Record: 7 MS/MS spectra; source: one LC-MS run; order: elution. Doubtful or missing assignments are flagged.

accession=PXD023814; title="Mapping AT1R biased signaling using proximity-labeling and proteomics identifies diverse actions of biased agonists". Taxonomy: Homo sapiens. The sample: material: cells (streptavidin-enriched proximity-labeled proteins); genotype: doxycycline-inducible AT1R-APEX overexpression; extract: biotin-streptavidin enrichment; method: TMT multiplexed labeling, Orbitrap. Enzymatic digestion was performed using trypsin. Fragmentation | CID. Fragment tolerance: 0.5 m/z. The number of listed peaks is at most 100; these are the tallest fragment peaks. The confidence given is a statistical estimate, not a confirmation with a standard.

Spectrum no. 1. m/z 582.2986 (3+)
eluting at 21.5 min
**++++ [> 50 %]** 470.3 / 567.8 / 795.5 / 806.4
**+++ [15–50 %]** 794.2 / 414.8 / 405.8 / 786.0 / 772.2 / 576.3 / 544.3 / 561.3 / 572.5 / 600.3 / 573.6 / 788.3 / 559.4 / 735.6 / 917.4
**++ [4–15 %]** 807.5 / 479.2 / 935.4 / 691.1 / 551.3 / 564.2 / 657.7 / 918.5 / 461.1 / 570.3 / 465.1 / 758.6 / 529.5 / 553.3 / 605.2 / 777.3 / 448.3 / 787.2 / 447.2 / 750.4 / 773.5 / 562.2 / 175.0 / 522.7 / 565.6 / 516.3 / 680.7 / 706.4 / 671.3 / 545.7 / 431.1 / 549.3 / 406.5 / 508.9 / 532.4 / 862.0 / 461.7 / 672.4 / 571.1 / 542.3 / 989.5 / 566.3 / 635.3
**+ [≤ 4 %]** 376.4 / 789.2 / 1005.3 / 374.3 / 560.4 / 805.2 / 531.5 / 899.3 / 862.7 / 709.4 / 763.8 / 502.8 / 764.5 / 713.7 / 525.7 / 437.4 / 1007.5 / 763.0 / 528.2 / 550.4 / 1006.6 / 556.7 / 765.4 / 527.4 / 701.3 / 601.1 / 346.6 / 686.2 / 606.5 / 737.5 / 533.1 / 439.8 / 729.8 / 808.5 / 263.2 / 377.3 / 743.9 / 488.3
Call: unassigned

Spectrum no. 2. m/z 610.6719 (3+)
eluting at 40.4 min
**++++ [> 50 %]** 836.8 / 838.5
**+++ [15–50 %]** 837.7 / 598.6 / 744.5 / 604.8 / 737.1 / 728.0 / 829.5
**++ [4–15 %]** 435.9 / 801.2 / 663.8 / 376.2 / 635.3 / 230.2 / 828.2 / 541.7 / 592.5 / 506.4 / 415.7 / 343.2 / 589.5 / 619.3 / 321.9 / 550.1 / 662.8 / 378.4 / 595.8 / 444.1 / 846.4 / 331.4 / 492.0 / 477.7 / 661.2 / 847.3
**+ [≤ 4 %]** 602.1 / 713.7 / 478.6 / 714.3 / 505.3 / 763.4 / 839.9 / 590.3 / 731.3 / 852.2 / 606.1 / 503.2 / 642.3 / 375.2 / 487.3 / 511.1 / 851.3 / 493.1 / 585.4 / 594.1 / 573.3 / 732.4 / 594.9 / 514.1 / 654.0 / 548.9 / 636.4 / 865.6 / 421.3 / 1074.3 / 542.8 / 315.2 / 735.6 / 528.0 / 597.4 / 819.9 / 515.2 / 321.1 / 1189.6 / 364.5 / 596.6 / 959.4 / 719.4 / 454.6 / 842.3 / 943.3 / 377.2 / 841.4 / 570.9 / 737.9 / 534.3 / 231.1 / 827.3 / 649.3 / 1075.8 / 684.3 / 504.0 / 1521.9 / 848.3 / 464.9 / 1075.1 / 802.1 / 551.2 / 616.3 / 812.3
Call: (+229.16)-LYEQILAENEK(+229.16), carrying a sodium ion in place of a proton (+21.982 Da) at an undetermined site (probable, 90%)
Species: Homo sapiens
Peak labels: b1 at 343.2 | y1 at 376.2 | y1 13C at 377.2 | y6^2+ at 477.7 | y2-18 at 487.3 | y2 at 505.3 | b2 at 506.4 | y8-18^2+ at 589.5 | y8^2+ at 598.6 | precursor-18^3+ at 604.8 | y3 at 619.3 | b3 at 635.3 | b3 13C at 636.4 | y9^2+ at 662.8 | b9^2+ at 663.8 | b10^2+ at 728.0 | y10^2+ at 744.5 | b4 at 763.4 | y5 at 841.4

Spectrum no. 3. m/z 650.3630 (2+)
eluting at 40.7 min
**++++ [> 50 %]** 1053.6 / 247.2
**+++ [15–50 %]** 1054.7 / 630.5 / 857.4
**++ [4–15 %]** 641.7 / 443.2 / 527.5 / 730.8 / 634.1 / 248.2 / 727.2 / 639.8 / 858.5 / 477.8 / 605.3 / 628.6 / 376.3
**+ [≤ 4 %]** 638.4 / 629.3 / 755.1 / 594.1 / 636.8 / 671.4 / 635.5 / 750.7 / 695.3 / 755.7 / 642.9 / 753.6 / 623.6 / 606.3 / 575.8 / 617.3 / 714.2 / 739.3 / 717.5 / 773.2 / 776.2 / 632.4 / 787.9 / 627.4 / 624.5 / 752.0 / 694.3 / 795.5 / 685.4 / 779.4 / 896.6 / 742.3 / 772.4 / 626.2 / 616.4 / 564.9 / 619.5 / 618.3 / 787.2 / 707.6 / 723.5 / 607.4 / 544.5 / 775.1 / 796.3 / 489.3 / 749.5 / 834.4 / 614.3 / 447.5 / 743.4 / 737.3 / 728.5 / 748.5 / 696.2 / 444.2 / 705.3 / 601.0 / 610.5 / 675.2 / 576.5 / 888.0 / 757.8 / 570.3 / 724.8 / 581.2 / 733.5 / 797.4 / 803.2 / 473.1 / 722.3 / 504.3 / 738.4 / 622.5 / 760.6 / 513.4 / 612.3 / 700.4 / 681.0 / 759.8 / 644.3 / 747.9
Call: (+229.16)-VQLTGEPVPM (probable, 95%)
Backbone bonds with an ion: 3 of 9
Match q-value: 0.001
Species: Homo sapiens
Peak labels: y2 at 247.2 | y4 at 443.2 | y4 13C at 444.2 | y6 at 629.3 | b4 at 671.4 | b6 at 857.4 | b6 13C at 858.5 | b8 at 1053.6 | b8 13C at 1054.7

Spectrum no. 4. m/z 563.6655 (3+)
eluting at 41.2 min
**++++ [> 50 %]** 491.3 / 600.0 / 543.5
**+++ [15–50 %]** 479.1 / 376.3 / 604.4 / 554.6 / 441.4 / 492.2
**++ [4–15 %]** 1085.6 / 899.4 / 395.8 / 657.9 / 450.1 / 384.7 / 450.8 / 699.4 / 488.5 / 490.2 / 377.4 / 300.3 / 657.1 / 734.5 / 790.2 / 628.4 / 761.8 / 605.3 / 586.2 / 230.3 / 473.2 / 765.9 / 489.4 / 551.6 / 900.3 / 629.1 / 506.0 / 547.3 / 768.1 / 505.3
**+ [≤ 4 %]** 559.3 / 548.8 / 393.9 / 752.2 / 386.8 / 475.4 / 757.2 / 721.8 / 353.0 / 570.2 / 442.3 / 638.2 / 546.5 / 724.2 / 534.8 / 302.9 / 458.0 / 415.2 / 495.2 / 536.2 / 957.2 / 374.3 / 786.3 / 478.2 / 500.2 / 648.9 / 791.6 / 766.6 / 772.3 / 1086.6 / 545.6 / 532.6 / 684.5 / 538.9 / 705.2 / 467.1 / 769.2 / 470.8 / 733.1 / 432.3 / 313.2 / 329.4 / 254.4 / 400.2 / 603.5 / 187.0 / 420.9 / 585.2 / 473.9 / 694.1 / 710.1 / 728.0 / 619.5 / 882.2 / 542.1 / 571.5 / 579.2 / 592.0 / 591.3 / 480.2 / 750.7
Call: (+229.16)-VLQESLGELDK(+229.16) (confident, 99%)
Backbone bonds with an ion: 6 of 10
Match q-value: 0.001
Species: Homo sapiens
Peak labels: y1 at 376.3 | y1 13C at 377.4 | b5-18^2+ at 384.7 | y5^2+ at 395.8 | b6-18^2+ at 441.4 | b6^2+ at 450.1 | b7^2+ at 479.1 | y2 at 491.3 | y2 13C at 492.2 | b8^2+ at 543.5 | b9^2+ at 600.0 | y3 at 604.4 | y3 13C at 605.3 | b4 at 699.4 | b6 at 899.4 | b6 13C at 900.3 | b8 at 1085.6 | b8 13C at 1086.6

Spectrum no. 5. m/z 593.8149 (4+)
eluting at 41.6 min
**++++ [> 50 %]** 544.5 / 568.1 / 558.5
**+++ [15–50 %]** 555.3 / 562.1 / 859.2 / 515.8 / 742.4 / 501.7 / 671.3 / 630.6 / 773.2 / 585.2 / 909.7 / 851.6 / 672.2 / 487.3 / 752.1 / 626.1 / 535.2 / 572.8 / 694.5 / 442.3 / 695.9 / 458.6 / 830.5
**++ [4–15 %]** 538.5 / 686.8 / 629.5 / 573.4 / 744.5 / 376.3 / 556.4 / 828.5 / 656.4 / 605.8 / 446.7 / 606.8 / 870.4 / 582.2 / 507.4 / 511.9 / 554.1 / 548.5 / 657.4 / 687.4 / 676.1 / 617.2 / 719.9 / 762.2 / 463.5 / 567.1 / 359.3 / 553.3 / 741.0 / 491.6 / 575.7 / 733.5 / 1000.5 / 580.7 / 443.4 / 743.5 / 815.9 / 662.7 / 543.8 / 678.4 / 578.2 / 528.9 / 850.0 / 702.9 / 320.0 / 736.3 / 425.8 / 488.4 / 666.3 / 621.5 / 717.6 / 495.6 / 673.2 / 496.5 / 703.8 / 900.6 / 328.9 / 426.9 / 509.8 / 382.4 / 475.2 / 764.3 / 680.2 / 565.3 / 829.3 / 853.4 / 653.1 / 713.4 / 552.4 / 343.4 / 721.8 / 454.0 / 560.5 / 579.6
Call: (+229.16)-IVITGDGDIDHDQALAQAIR with a sodium ion in place of a proton (+21.982 Da) (unlocalised) (probable, 90%)
Species: Homo sapiens
Peak labels: y3 at 359.3 | b2 at 442.3 | b2 13C at 443.4 | y4 at 487.3 | y4 13C at 488.4 | y14^3+ at 515.8 | b3 at 555.3 | b3 13C at 556.4 | y10^2+ at 562.1 | b10^2+ at 626.1 | y11^2+ at 630.6 | b4 at 656.4 | y6 at 671.3 | y12^2+ at 686.8 | b11^2+ at 694.5 | b5 at 713.4 | y7 at 742.4 | y7 13C at 743.5 | y13^2+ at 744.5 | b12^2+ at 752.1 | b13^2+ at 815.9 | b6 at 828.5 | b6 13C at 829.3 | y15^2+ at 830.5 | b14^2+ at 851.6 | y8-17 at 853.4 | y16^2+ at 859.2 | y8 at 870.4 | y17^2+ at 909.7 | b8 at 1000.5

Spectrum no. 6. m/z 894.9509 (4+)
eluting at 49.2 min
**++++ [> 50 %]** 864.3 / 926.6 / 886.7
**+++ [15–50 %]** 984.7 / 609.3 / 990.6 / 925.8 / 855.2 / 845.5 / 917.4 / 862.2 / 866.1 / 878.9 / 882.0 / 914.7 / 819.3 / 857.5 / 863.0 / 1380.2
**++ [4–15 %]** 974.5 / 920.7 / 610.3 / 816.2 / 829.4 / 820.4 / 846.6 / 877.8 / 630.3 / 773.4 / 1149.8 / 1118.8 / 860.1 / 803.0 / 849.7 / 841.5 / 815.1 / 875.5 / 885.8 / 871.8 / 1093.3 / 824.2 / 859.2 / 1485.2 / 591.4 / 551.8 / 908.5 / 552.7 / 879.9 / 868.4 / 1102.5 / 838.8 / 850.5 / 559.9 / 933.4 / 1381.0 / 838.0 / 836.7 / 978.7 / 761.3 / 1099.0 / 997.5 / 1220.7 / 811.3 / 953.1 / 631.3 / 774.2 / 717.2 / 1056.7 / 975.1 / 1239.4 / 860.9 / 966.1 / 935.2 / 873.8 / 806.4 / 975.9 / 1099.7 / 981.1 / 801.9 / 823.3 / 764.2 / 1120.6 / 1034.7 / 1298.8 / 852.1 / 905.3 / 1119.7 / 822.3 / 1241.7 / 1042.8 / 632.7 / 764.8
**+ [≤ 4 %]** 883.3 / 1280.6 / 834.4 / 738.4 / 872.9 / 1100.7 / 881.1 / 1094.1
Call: (+229.16)-ITSVSTGNLC(+57.02)TEEQTPPPRPEAYPIPTQTY (probable, 90%)
Backbone bonds with an ion: 9 of 29
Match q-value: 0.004
Species: Homo sapiens
Peak labels: y5 at 609.3 | y5 13C at 610.3 | b4 at 630.3 | b4 13C at 631.3 | y7 at 819.3 | y15-18^2+ at 855.2 | b7-18 at 857.5 | y15^2+ at 864.3 | b7 at 875.5 | y16^2+ at 914.7 | b15^2+ at 925.8 | b16^2+ at 974.5 | y17^2+ at 978.7 | b19^2+ at 1149.8

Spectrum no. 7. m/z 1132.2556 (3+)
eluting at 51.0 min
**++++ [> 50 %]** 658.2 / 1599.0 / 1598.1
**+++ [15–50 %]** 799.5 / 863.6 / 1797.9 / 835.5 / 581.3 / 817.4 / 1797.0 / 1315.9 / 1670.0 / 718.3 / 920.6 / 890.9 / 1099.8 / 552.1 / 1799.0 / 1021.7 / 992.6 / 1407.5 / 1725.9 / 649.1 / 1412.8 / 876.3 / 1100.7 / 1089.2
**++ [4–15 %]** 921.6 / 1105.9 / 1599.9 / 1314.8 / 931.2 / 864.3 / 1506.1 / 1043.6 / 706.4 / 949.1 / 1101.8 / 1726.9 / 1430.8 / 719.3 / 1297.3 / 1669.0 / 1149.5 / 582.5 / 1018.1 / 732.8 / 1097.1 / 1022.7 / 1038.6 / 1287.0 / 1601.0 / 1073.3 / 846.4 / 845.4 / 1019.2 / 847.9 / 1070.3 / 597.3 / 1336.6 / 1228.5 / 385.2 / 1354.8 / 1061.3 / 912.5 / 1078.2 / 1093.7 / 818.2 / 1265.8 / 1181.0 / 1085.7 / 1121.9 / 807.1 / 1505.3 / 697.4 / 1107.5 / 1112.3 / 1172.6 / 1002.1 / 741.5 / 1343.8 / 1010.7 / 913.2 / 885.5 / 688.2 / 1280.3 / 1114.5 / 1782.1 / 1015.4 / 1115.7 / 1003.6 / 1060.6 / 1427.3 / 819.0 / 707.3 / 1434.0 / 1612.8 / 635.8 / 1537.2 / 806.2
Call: (+229.16)-SSSSQTLTQFDSNIAPADPDTAIVHPVPIR as its M+1 isotope (likely, 70%)
Peak labels: y3 at 385.2 | y10^2+ at 552.1 | y5 at 581.3 | y12^2+ at 658.2 | b5 at 706.4 | b5 13C at 707.3 | y6 at 718.3 | y6 13C at 719.3 | y15^2+ or y7-18 at 799.5 | y7 at 817.4 | y24^3+ or b14^2+ at 863.6 | b7 at 920.6 | b7 13C at 921.6 | b8-18 at 1003.6 | b8 at 1021.7 | b8 13C at 1022.7 | y10-17 at 1085.7 | b19^2+ at 1089.2 | b9 at 1149.5 | b23-18^2+ at 1280.3 | y12 at 1314.8 | b25^2+ at 1407.5 | y13-17 at 1412.8 | b27^2+ at 1505.3 | y15 at 1598.1 | y15 13C at 1599.0 | b13 at 1612.8 | y16 at 1669.0 | b14 at 1725.9 | b14 13C at 1726.9 | y17 at 1782.1 | b15 at 1797.0 | b15 13C at 1797.9